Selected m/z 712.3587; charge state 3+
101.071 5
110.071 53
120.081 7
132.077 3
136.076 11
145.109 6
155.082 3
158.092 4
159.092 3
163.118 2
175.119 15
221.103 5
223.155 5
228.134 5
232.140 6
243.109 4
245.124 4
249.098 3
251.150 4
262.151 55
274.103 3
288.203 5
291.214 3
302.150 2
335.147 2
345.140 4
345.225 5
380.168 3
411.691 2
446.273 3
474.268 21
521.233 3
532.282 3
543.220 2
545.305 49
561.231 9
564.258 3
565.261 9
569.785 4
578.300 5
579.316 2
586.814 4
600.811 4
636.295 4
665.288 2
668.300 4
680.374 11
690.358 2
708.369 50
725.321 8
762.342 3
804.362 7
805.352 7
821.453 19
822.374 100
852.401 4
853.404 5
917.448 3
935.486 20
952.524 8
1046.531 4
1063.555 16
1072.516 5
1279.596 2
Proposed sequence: (itraq4)-SLEAYLNQHLPGFGSDSR - 0.99
Molecular formula: C91[13C]3H143N26[15N]O30
Share of listed intensity explained: 82%
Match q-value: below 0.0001
Protein's organism: Mus musculus
Neutral mass: 2134.054 Da
Fragment matches:
175.12 y1
262.15 y2
521.23 y5
668.30 y6
725.32 y7
822.37 y8
411.69 y8 2+
1072.52 y10
232.14 b1
345.23 b2
474.27 b3
545.31 b4
708.37 b5
821.45 b6
1063.56 b8
600.81 b9 2+
158.09 y1-NH3
245.12 y2-NH3
804.36 y8-H2O
805.35 y8-NH3
917.45 y9-H2O
690.36 b5-H2O
1046.53 b8-NH3
446.27 a3
680.37 a5
155.08 int. PG
223.16 int. HL-CO
228.13 int. LN
243.11 int. NQ
251.15 int. HL
302.15 int. PGF
380.17 int. NQH
561.23 int. PGFGSD
101.07 immonium Q
110.07 immonium H
120.08 immonium F
136.08 immonium Y
145.11 whole tag

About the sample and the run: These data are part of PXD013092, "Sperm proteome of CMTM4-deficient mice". The sample derives from Mus musculus. Sample details: material: sperm; itraq mix: Cmtm4 knockout and wild type. The protein sample was treated with trypsin for digestion. Analysis was carried out on Q Exactive.